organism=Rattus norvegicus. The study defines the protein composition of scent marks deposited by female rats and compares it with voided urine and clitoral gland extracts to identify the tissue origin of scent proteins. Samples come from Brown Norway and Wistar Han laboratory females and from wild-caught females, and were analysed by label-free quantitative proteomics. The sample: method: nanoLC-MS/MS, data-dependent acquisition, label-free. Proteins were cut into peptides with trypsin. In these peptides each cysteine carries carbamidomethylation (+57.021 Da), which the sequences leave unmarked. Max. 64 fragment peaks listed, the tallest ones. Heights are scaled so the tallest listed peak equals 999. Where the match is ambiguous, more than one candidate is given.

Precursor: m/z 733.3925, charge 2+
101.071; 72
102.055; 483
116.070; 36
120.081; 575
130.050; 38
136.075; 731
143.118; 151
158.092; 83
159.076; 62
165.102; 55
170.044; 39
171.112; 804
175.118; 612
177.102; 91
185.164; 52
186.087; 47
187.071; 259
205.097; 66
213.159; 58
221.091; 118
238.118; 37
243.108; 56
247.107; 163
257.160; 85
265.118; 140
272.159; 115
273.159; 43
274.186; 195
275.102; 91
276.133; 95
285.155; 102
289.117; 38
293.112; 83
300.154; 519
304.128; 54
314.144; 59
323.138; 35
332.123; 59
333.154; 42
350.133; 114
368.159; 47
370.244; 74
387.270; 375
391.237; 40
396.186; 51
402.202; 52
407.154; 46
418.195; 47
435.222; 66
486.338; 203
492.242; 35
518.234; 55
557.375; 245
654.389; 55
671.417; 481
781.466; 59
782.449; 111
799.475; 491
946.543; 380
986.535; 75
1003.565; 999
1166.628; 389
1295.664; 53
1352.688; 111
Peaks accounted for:
y1	175.118
y2	274.186
y3	387.270
y4	486.338
y5	557.375
y6	671.417
y7	799.475
y8	946.543
y9	1003.565
y10	1166.628
y11	1295.664
y12	1352.688
b2	171.112
b3	300.154
y1-NH3	158.092
y2-NH3	257.160
y3-NH3	370.244
y6-NH3	654.389
y7-NH3	782.449
y9-NH3	986.535
a2	143.118
a3	272.159
internal GE-CO	159.076
internal GF-CO	177.102
internal VL-CO	185.164
internal NA	186.087
internal GE	187.071
internal GF	205.097
internal VL	213.159
internal YG	221.091
internal QN	243.108
internal EY-CO	265.118
internal EY-H2O	275.102
internal FQ	276.133
internal NAV	285.155
internal EY	293.112
internal QNA	314.144
internal GEY-H2O	332.123
internal GFQ	333.154
internal GEY	350.133
internal YGF	368.159
internal GEYG	407.154
immonium Q	101.071
immonium E	102.055
immonium F	120.081
immonium Y	136.075
Call: LGEYGFQNAVLVR (secure)
Elemental formula: C67H104N18O19 | Intensity explained: 92% | Bond coverage: 12 of 12 | From protein: Albumin (Alb, P02770) | Taxon: Rattus norvegicus | Observed mass: 1464.770 Da